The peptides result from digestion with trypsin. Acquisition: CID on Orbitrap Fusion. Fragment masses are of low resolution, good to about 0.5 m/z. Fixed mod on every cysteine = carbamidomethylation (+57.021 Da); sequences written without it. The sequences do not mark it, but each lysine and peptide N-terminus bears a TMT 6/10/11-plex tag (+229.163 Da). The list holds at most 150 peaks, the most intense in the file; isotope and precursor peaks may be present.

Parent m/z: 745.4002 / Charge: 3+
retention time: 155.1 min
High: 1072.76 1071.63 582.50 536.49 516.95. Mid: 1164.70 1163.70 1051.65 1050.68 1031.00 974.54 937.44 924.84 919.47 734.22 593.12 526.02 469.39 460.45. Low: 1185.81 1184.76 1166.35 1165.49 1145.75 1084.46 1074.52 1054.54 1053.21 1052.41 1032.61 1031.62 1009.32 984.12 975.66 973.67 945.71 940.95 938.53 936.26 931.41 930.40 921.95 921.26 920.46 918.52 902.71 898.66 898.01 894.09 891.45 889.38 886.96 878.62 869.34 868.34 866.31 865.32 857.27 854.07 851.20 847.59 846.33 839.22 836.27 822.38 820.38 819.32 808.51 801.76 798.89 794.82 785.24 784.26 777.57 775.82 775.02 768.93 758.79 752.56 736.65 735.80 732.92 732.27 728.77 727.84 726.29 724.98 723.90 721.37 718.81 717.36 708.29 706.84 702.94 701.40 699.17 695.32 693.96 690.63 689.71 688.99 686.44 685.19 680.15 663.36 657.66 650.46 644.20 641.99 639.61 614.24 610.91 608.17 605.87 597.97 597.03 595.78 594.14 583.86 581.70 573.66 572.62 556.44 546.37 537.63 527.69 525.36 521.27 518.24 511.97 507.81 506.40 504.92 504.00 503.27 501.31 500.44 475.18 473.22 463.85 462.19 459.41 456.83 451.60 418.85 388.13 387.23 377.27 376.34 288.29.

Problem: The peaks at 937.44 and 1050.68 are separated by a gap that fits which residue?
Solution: Delta = 113.24; match: leucine or isoleucine (L/I) (residue mass 113.08).

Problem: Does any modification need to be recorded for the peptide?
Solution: No modifications to list.

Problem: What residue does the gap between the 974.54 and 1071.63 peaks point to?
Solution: gap=97.09; residue=proline (P); residue mass=97.05

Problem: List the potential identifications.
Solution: FETNDTLLPQCWIVLR (near certain)

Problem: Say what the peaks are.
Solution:
288.29 → y2
387.23 → y3
500.44 → y4
974.54 → y7
1071.63 → y8
536.49 → y8²⁺
1184.76 → y9
593.12 → y9²⁺
506.40 → b2
937.44 → b6
469.39 → b6²⁺
1050.68 → b7
526.02 → b7²⁺
1163.70 → b8
582.50 → b8²⁺
775.02 → b11²⁺
924.84 → b13²⁺
1031.00 → b15²⁺
919.47 → b6-H2O
388.13 → y3 isotope
938.53 → b6 isotope
975.66 → y7 isotope
1051.65 → b7 isotope
1185.81 → y9 isotope

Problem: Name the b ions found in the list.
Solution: b2, b6, b7, b8, b11, b13 and b15.

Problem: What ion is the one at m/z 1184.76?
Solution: The peak at m/z 1184.76 is y9: the last 9 residues (LPQCWIVLR), charge 1+.

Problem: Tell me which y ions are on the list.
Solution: y2, y3, y4, y7, y8 and y9.

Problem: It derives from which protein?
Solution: tRNA(His) guanylyltransferase (PAPYR_9458, A0ABQ8UFG1), residues 21 to 36.